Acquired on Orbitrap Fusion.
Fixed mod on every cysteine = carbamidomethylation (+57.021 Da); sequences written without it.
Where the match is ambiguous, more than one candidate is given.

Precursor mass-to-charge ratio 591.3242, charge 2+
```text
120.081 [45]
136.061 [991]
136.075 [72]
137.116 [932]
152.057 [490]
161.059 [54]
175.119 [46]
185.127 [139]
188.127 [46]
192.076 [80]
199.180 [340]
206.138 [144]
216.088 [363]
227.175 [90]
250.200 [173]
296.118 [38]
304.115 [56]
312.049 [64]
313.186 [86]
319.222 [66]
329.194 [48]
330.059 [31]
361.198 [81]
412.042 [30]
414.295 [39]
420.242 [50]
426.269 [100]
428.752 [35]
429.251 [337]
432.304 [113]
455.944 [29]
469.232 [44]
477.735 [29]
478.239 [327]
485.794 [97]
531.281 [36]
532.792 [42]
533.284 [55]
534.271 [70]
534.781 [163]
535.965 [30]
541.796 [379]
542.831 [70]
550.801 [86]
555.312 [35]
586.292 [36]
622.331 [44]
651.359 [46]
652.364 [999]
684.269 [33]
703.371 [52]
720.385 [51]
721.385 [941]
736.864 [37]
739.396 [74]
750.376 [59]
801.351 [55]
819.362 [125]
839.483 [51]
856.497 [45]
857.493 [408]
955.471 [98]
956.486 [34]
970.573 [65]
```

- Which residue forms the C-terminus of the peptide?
  The residue is arginine (R).

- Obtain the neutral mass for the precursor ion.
  Using (m/z − 1.00728) × 2, the mass is 1180.634 Da.

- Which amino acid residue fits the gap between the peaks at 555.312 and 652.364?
  The residue mass of proline (P) is 97.053, which matches the gap of 97.052.

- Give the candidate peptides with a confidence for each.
  ILK[Label:13C(6)15N(2)]S[Phospho]PEIQR[Label:13C(6)15N(4)]
Confidence: very high, 99%

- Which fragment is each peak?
  y1 (185.127) | y2 (313.186) | y3 (426.269) | y4 (555.312) | y5 (652.364) | y6 (819.362) | y7 (955.471) | y7^2+ (478.239) | y8^2+ (534.781) | b2 (227.175) | y6-98 (721.385) | y6-18 (801.351) | y6-98^2+ (361.198) | y7-98 (857.493) | y7-98^2+ (429.251) | y7-18^2+ (469.232) | y8-98 (970.573) | y8-98^2+ (485.794) | b4-98 (432.304) | a2 (199.180) | internal LK[Label:13C(6)15N(2)] (250.200) | internal K[Label:13C(6)15N(2)]S[Phospho] (304.115) | y7 M+1 (956.486)

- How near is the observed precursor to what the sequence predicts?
  The mass error is +0.2 ppm, as the calculated m/z is 591.3241.

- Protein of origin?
  Large ribosomal subunit protein uL4 (RPL4, P36578), residues 292 to 300.

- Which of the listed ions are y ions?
  y1, y2, y3, y4, y5, y6, y7 and y8.